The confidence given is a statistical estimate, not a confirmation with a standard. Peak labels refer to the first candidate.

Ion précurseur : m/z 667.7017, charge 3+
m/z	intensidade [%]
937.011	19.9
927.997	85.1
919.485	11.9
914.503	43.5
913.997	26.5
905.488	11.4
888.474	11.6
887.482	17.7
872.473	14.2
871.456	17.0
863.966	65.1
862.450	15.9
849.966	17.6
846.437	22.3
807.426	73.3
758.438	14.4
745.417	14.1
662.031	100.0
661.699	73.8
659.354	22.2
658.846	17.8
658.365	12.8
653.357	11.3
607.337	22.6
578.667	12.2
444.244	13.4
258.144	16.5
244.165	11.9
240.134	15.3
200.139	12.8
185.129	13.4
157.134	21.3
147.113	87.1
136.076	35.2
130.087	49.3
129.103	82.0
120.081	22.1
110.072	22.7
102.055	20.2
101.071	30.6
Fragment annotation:
imm. Q 101.071
imm. E 102.055
imm. F 120.081
y1-H2O 129.103
y1-NH3 130.087
y1 147.113
a2 157.134
b2 185.129
y2-NH3 258.144
b8++ 444.244
p-H2O+++ 661.699
p-NH3+++ 662.031
b7 758.438
b15++ 807.426
b16++ 863.966
b8 887.482
b17-NH3++ 919.485
b17++ 927.997
Proposed sequence: ALARFAQEAEAARVELQK - 90%
Mods: none
Monoisotopic mass: 2000.0803 Da
Precursor mass error: +1.5 ppm
Share of listed intensity explained: 66%
Cleavages seen: 6 of 17

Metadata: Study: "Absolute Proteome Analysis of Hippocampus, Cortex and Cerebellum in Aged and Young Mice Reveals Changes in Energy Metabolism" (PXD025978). The biological source of the sample is Mus musculus. Sample details: strain: C57BL/10J; extract: SDS lysate, MED FASP LysC and trypsin digest. Digestion of the proteins employed trypsin. Mass spectrometer: Q Exactive HF. Fragmentation method: HCD.